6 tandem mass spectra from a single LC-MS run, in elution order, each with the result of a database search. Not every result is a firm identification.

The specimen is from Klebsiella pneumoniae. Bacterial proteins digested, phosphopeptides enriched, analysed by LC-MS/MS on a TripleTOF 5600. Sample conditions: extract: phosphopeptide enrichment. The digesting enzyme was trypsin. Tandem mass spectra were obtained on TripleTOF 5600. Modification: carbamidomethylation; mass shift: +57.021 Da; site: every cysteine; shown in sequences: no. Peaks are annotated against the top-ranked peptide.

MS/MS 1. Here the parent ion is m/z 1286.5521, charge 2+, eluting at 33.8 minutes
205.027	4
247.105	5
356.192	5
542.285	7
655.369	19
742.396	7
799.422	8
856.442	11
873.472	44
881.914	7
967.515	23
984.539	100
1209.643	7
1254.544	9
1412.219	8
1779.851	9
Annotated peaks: 542.285 b4; 655.369 b5 +L; 742.396 b6 +S; 799.422 b7 +G; 856.442 b8 +G; 984.539 b9 +K; 1209.643 b11 +PQ; 967.515 b9-NH3; 1779.851 b17-CH4SO; 1254.544 parent-CH4SO++
Peptide matches:
1. RFHTLSGGKPQM(ox)EGADDYTESDD (good, 90%)
Calculated mass: 2571.0820 Da; Protein match: Macrodomain Ori protein (yifE_2, A0A2X3CS27); Order taken from the database: R1-T4, P10-Q11, M12-D23

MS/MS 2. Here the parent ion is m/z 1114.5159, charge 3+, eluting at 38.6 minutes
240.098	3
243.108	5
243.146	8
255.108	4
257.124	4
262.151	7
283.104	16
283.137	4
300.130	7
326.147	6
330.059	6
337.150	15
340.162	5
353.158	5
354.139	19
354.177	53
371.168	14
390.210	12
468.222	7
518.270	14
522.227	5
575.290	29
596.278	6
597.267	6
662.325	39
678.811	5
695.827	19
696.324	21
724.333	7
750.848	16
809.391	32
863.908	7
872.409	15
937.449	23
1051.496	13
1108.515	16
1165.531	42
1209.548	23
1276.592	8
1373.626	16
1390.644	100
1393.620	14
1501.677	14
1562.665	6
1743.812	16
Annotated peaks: none made
Peptide matches: no peptide assigned

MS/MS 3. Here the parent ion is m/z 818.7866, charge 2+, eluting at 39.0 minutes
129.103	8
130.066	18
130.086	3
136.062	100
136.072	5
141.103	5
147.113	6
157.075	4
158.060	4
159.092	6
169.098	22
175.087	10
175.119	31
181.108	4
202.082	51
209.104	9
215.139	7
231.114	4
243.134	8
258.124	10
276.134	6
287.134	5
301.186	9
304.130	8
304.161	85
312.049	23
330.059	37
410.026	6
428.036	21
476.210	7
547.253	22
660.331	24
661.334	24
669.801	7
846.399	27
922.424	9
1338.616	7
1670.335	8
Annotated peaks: none made
Peptide matches: unassigned

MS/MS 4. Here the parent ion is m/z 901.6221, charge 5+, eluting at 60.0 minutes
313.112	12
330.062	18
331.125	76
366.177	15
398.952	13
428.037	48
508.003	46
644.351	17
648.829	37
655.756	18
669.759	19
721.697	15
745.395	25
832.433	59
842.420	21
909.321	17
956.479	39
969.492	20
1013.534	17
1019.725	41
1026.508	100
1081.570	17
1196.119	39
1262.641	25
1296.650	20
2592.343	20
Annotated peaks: none made
Peptide matches: none found

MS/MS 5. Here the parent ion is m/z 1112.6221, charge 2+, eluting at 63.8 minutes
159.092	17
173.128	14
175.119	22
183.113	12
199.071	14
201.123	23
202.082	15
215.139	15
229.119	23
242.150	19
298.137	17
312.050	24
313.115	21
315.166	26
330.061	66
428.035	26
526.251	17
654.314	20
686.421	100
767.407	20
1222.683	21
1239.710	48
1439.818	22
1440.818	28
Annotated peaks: 175.119 y1 +R; 686.421 y6; 1239.710 y12; 1439.818 y14 +SL; 229.119 b2 +ID; 1222.683 y12-NH3; 526.251 b5-NH3; 201.123 a2; 202.082 int(SN); 215.139 int(TL); 242.150 int(LQ); 315.166 int(ISN); 1440.818 y14 iso1
Peptide matches:
1. IDISNLQSLQPGATVPVTLTR as its M+1 isotope (tentative, 50%)
2. IDISDLQSLQPGATVPVTLTR (tentative, 40%)
More than one sequence is compatible with the scan.

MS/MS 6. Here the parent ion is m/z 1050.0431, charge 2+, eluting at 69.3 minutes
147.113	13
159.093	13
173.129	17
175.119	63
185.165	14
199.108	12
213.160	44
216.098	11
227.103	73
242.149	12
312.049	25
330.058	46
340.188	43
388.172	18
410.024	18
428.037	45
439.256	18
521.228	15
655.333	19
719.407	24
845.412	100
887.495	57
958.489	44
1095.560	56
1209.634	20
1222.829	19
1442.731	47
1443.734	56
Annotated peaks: none made
Peptide matches: no peptide assigned